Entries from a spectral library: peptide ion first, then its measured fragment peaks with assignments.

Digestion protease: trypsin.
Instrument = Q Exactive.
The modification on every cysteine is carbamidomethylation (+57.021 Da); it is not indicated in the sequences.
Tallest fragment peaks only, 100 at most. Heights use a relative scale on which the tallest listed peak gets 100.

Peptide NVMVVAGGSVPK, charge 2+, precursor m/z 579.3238
(186.124 : 100) (a2)
(244.166 : 53) (y2)
(214.119 : 43) (b2)
(345.160 : 23) (b3)
(136.076 : 21)
(129.103 : 21) (y1-H2O)
(169.098 : 19)
(104.054 : 18) (imm M)
(203.123 : 16) (internal-VM-CO)
(141.103 : 15)
(231.117 : 14) (internal-VM)
(714.419 : 14) (y8)
(354.178 : 14)
(615.350 : 14) (y7)
(147.113 : 13) (y1)
(127.087 : 13)
(944.527 : 10) (y10)
(226.156 : 10) (y2-H2O)
(285.157 : 10) (internal-VAGG)
(544.312 : 10) (y6)
(453.247 : 9)
(813.485 : 9) (y9)
(130.087 : 9) (y1-NH3)
(246.128 : 8)
(110.072 : 8)
(101.071 : 8)
(249.161 : 7)
(187.145 : 7)
(372.188 : 6)
(584.286 : 6)
(255.110 : 6)
(175.120 : 6)
(186.089 : 5) (internal-AGG)
(120.081 : 5)
(326.183 : 5)
(344.196 : 5)
(330.185 : 4) (internal-VMV)
(273.120 : 4) (internal-AGGS)
(471.258 : 4)
(343.235 : 4) (y3)
(443.260 : 4)
(102.056 : 4)
(328.133 : 3) (b3-NH3)
(199.145 : 3) (internal-VV)
(401.222 : 3) (internal-MVVA)
(300.138 : 3)
(240.135 : 3)
(171.113 : 3) (internal-VA)
(201.124 : 3)
(173.129 : 3)
(202.082 : 3) (internal-GGS)
(118.087 : 3)
(133.043 : 3)
(155.118 : 3)
(425.253 : 3)
(277.156 : 2)
(858.411 : 2)
(215.139 : 2)
(1029.522 : 2)
(116.071 : 2)
(158.101 : 2)
(301.150 : 2) (internal-GGSV)
(169.134 : 2)
(310.176 : 2)
(399.207 : 2)
(426.237 : 2)
(255.146 : 2)
(552.313 : 2)
(187.071 : 2)
(283.140 : 2)
(174.055 : 2)
(487.284 : 2) (y5)
(309.157 : 2)
(303.169 : 2)
(823.407 : 1)
(444.227 : 1) (b4)
(408.229 : 1)
(602.296 : 1)
(718.326 : 1)
(268.166 : 1)
(286.119 : 1)
(242.150 : 1)
(313.188 : 1)
(846.435 : 1)
(747.364 : 1)
(297.158 : 1)
(430.262 : 1)
Reliability: 99%

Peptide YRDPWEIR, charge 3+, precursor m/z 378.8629
(159.092 : 100) (imm W)
(435.200 : 76) (b3)
(417.247 : 71) (y3)
(175.120 : 67) (y1)
(288.204 : 67) (y2)
(136.076 : 62) (imm Y)
(690.334 : 50)
(130.065 : 38)
(303.146 : 32) (b2-NH3)
(363.214 : 24)
(158.093 : 23) (y1-NH3)
(399.236 : 20) (y3-H2O)
(320.173 : 17) (b2)
(120.081 : 16)
(215.140 : 14) (internal-EI-CO)
(170.061 : 14)
(129.103 : 14)
(532.254 : 13) (b4)
(116.071 : 12)
(132.081 : 12)
(102.054 : 12) (imm E)
(397.186 : 11)
(603.325 : 10) (y4)
(672.328 : 10)
(197.129 : 10)
(115.087 : 9)
(112.088 : 8) (imm R-NH3)
(272.135 : 7) (internal-RD)
(405.228 : 7)
(130.087 : 7)
(187.087 : 7)
(718.319 : 7)
(271.176 : 7) (y2-NH3)
(418.174 : 7) (b3-NH3)
(110.072 : 7)
(119.050 : 7)
(382.209 : 6)
(156.113 : 6)
(255.109 : 6)
(147.113 : 6)
(191.082 : 5)
(515.226 : 5) (b4-NH3)
(182.111 : 4)
(129.066 : 4)
(169.076 : 4)
(173.129 : 4)
(417.194 : 3)
(443.985 : 3)
(549.817 : 3)
(302.160 : 3) (b2-H2O)
(300.130 : 3)
(589.275 : 3)
(337.164 : 2)
(256.145 : 2)
(338.182 : 2)
(144.081 : 2)
(400.165 : 2)
(282.121 : 2)
(346.173 : 2)
(206.093 : 2)
(225.124 : 2) (internal-EI-H2O)
(337.202 : 2)
(260.139 : 2)
(592.312 : 2)
(385.218 : 2)
(605.319 : 2)
(243.134 : 2) (internal-EI)
(377.199 : 2)
(199.181 : 1)
(261.124 : 1)
(201.123 : 1)
(316.136 : 1)
(211.144 : 1)
(311.205 : 1)
(216.103 : 1)
(235.108 : 1)
Reliability: 99%

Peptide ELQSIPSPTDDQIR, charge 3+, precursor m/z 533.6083
(844.418 : 100) (y7)
(747.365 : 87) (y6)
(215.140 : 72) (a2)
(187.145 : 67)
(101.068 : 66)
(843.400 : 65)
(175.120 : 60) (y1)
(646.319 : 59) (y5)
(197.129 : 59)
(531.290 : 54) (y4)
(159.114 : 54)
(416.264 : 49) (y3)
(157.098 : 46)
(198.088 : 42)
(173.129 : 34)
(136.076 : 33)
(757.344 : 33)
(740.357 : 32)
(171.113 : 30)
(826.404 : 30) (y7-H2O)
(225.124 : 29) (b2-H2O)
(1028.492 : 26) (y9)
(185.093 : 26)
(129.103 : 23)
(353.182 : 23) (b3-H2O)
(440.213 : 23) (b4-H2O)
(853.444 : 22)
(1010.485 : 21) (y9-H2O)
(957.452 : 21)
(311.171 : 20) (internal-LQS-H2O)
(143.119 : 18)
(120.081 : 18)
(187.108 : 17)
(479.230 : 16)
(102.056 : 16) (a1)
(199.108 : 15)
(242.150 : 15)
(240.134 : 15)
(167.081 : 15)
(129.066 : 14)
(216.098 : 14)
(312.156 : 13)
(201.124 : 12)
(147.113 : 12)
(199.181 : 12)
(931.447 : 11) (y8)
(158.093 : 11) (y1-NH3)
(130.087 : 11)
(913.432 : 11) (y8-H2O)
(199.072 : 11)
(462.270 : 9)
(958.440 : 8)
(577.301 : 8)
(171.077 : 8)
(217.083 : 8)
(181.060 : 8)
(765.419 : 7)
(1355.983 : 7)
(294.145 : 7)
(110.072 : 7)
(180.077 : 6)
(442.579 : 6)
(941.435 : 6)
(442.519 : 6)
(288.203 : 6) (y2)
(442.282 : 6)
(458.227 : 6) (b4)
(878.510 : 6)
(272.125 : 6)
(1206.996 : 6)
(239.096 : 6)
(299.063 : 6)
(553.301 : 5) (b5-H2O)
(371.192 : 5) (b3)
(578.316 : 5)
(729.346 : 5) (y6-H2O)
(414.209 : 5)
(225.043 : 5)
(254.151 : 5)
(272.160 : 5)
(517.157 : 5)
(244.093 : 5)
(243.133 : 4) (b2)
(643.346 : 4)
(329.183 : 4) (internal-LQS)
(599.495 : 4)
(514.263 : 4) (y4-NH3)
(359.121 : 4) (internal-DDQ)
(283.177 : 4)
(263.657 : 3)
(293.160 : 3)
Reliability: 99%